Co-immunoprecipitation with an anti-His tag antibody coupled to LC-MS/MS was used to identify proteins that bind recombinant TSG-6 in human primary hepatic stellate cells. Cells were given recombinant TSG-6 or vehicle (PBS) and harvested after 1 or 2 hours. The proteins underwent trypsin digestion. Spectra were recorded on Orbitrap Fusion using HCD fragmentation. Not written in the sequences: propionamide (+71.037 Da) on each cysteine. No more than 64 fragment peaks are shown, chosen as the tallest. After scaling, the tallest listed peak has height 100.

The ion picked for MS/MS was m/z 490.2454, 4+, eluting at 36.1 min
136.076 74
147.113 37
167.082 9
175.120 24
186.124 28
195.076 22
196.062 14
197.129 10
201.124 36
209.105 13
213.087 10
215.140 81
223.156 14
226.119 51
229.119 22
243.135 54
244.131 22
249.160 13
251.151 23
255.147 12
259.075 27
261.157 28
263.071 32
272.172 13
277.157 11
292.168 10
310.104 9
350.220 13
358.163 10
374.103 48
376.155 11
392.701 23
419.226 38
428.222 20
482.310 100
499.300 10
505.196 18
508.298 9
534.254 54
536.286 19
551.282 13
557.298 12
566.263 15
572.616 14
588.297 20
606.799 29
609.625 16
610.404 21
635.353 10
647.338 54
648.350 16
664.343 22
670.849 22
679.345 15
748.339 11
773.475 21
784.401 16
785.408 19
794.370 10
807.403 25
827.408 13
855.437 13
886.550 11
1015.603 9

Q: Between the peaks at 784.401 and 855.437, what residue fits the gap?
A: With a residue mass of 71.037, alanine (A) matches the gap of 71.036.

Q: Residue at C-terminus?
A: Residue: lysine (K).

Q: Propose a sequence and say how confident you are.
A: LEM[+15.9949]DLKDLEAHIDSANK (0.99)

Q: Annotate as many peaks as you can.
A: 147.113 is y1, 261.157 is y2, 419.226 is y4, 534.254 is y5, 647.338 is y6, 784.401 is y7, 392.701 is y7++, 855.437 is y8, 428.222 is y8++, 606.799 is y11++, 670.849 is y12++, 572.616 is y15+++, 243.135 is b2, 505.196 is b4, 244.131 is y2-NH3, 215.140 is a2, 358.163 is DLE internal, 376.155 is M[+15.9949]DL internal

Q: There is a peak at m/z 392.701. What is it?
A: m/z: 392.701 | Ion: y7++ | Description: the last 7 residues (HIDSANK), charge 2+